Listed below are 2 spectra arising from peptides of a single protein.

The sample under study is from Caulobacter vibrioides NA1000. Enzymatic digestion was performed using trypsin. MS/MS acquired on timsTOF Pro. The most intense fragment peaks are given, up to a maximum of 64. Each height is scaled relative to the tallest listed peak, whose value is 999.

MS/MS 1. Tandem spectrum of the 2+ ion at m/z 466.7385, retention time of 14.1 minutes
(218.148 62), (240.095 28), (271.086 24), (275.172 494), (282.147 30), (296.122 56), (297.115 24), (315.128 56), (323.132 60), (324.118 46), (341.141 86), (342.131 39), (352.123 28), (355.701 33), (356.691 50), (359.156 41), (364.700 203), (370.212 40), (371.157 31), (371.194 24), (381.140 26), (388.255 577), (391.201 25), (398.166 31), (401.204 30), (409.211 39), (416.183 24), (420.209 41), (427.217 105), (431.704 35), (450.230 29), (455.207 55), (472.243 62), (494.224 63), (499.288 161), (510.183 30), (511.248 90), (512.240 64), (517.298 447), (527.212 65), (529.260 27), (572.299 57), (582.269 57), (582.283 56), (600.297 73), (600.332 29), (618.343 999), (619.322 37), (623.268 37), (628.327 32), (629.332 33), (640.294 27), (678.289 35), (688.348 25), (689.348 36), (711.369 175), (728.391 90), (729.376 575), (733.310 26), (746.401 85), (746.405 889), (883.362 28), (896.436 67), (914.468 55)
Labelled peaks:
y2 +AK	218.15
y3 +G	275.17
y4 +I	388.26
y5 +E	517.30
y6 +T	618.34
y7 +Q	746.41
b3 +GEQ	315.13
b4 +T	416.18
y5-H2O	499.29
y6-H2O	600.33
y7-H2O	728.39
y7-NH3	729.38
y7-H2O++	364.70
b3-H2O	297.12
b4-H2O	398.17
b5-H2O	527.21
b6-H2O	640.29
int. EQT	359.16
int. EIGA	371.19
int. TEIG	401.20
int. QTEI	472.24
Proposed sequence: GEQTEIGAK
Posterior probability: 0.99

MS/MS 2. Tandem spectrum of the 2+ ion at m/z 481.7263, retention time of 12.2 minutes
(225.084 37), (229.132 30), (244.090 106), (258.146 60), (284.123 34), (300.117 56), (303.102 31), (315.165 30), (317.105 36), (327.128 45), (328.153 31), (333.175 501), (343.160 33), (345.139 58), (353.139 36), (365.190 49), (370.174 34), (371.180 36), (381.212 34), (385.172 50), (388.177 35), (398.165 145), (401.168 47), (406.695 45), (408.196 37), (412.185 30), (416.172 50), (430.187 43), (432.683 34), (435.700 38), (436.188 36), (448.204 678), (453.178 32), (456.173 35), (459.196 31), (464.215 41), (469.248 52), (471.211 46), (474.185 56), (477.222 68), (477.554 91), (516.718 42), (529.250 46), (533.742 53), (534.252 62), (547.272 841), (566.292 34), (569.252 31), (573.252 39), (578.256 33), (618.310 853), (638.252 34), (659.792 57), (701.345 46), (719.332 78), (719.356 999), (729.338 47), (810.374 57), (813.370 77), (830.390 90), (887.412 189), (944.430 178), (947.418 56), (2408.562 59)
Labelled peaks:
y3 +GEK	333.18
y4 +D	448.20
y5 +V	547.27
y6 +A	618.31
y7 +T	719.36
b3 +GGE	244.09
b4 +T	345.14
b5 +A	416.17
y2-H2O	258.15
y3-H2O	315.17
y4-H2O	430.19
y7-H2O	701.35
y8-H2O	830.39
y9-H2O	887.41
b4-H2O	327.13
b5-H2O	398.17
int. AVDG	343.16
int. VDGE	401.17
Proposed sequence: GGETAVDGEK
Posterior probability: 0.99

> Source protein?
TonB-dependent receptor (CCNA_03023, A0A0H3CAJ6).

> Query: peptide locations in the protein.
GGETAVDGEK (222-231), GEQTEIGAK (527-535).

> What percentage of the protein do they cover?
19/721 residues (3%).